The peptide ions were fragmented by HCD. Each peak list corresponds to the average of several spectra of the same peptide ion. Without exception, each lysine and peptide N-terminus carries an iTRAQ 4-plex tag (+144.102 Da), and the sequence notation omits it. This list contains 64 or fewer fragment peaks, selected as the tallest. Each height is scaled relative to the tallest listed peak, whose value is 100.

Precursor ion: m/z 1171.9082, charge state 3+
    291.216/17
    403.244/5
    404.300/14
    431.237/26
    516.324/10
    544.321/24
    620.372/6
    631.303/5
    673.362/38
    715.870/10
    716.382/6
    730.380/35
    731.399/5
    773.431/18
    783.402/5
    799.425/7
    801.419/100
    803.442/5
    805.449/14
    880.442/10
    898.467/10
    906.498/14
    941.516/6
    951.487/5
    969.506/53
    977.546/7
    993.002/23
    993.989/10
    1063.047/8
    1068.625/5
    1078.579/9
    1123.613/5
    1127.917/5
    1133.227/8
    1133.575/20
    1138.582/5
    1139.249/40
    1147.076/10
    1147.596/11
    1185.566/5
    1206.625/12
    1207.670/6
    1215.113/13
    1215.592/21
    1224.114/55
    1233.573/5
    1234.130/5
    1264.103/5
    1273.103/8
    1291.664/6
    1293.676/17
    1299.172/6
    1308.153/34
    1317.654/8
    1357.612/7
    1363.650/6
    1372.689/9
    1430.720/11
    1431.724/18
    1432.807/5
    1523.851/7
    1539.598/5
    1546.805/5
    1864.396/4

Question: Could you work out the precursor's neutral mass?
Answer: Taking the proton mass 1.00728 off the m/z and then multiplying by 3 gives 3512.703 Da.

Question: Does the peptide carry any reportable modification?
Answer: Yes. What should be reported: phosphorylation on S15.

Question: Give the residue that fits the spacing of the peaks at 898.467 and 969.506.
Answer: It works out to 71.039, which fits alanine (A) (residue mass 71.037).

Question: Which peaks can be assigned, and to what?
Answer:
* 291.216 = y1
* 404.300 = y2
* 431.237 = b3
* 516.324 = y3-NH3
* 544.321 = b4
* 620.372 = y4
* 673.362 = b5
* 715.870 = y14++
* 716.382 = y14++ 13C
* 730.380 = b6
* 731.399 = y6-NH3
* 773.431 = a7
* 783.402 = b7-H2O
* 801.419 = b7
* 805.449 = y7
* 880.442 = y17++
* 898.467 = b8
* 906.498 = y8
* 941.516 = a9
* 951.487 = b9-H2O
* 969.506 = b9
* 977.546 = y9
* 993.002 = y19++
* 1063.047 = y21-H3PO4++
* 1078.579 = y10
* 1139.249 = parent-H3PO4+++
* 1147.076 = y23-H3PO4++
* 1147.596 = y23-H3PO4++ 13C
* 1206.625 = y12
* 1215.592 = y24-H2O++
* 1224.114 = y25-H3PO4++
* 1264.103 = y25-H2O++
* 1273.103 = y25++
* 1291.664 = b13
* 1293.676 = y13
* 1308.153 = y27-H3PO4++
* 1430.720 = y14
* 1431.724 = b15-H3PO4

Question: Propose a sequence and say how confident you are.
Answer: ASQLEGAPAPGPAAS[+79.9663]PQTLDHSGATATGGASELK (0.99)